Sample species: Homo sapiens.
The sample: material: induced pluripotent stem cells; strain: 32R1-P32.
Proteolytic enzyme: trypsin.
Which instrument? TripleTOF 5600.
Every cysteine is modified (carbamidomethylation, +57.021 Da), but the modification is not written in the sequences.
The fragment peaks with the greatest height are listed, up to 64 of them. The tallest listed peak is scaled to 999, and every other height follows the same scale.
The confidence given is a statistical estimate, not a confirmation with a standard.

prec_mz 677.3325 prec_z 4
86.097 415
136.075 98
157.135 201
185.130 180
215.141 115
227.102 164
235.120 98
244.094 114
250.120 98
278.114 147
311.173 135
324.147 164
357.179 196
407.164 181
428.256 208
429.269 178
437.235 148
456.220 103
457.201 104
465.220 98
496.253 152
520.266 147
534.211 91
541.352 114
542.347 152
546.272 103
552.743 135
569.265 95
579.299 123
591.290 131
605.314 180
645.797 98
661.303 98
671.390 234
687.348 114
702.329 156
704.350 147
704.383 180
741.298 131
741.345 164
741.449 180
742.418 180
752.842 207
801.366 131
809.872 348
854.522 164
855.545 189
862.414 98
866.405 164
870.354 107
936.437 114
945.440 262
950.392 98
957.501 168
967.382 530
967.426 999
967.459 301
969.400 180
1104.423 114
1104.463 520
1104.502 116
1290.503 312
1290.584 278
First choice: AILENYISALNTLWHPECFVCR
Estimated confidence: fairly high
Modified residues: only the fixed ones
Formula: C122H184N32O34S2
Monoisotopic mass: 2705.3094 Da
Error: -3.1 ppm
Explained intensity: 41%
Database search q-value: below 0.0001
Order taken from the database: A1-I2, L3-Y6, S8-A9, L13-W14, E17-R22
Assignments:
870.354 y6
967.426 y7
1104.463 y8
552.743 y8^2
702.329 y10^2
752.842 y11^2
809.872 y12^2
866.405 y13^2
945.440 y15^2
185.130 b2
704.350 b6
950.392 y7-NH3
801.366 y12-NH3^2
936.437 y15-H2O^2
687.348 b6-NH3
957.501 b9-H2O
157.135 a2
357.179 internal-LEN
86.097 imm. L/I
136.075 imm. Y